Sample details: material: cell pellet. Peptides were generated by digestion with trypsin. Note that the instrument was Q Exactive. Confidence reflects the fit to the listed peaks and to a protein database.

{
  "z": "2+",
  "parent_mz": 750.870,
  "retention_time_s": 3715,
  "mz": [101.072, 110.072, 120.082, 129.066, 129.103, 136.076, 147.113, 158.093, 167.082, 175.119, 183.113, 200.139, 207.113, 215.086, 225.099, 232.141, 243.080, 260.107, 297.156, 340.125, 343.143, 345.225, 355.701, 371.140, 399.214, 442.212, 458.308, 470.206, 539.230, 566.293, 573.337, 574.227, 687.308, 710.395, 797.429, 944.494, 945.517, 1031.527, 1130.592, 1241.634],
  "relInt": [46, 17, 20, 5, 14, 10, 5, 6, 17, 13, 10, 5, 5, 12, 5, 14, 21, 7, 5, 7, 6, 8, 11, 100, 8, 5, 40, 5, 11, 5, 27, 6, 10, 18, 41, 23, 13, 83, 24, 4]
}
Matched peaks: 175.119: y1 +R | 232.141: y2 +G | 345.225: y3 +L | 458.308: y4 +L | 573.337: y5 +D | 710.395: y6 +H | 355.701: y6++ | 797.429: y7 +S | 399.214: y7++ | 944.494: y8 +F | 1031.527: y9 +S | 1130.592: y10 +V | 243.080: b2 +(pyro)-QM | 371.140: b3 +Q | 470.206: b4 +V | 158.093: y1-NH3 | 1241.634: y11-NH3 | 539.230: b5-H2O | 215.086: a2 | 343.143: a3 | 442.212: a4 | 225.099: internal SH | 260.107: internal MQ | 340.125: internal SHD | 101.072: immonium Q | 110.072: immonium H | 120.082: immonium F
Proposed peptide: (pyro)-QMQVSFSHDLLGR [0.99]
Modified residues: cyclisation to pyroglutamate on the N-terminus; Calculated monoisotopic mass: 1499.7191 Da; Share of listed intensity explained: 84%; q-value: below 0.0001; Measured neutral mass: 1499.725 Da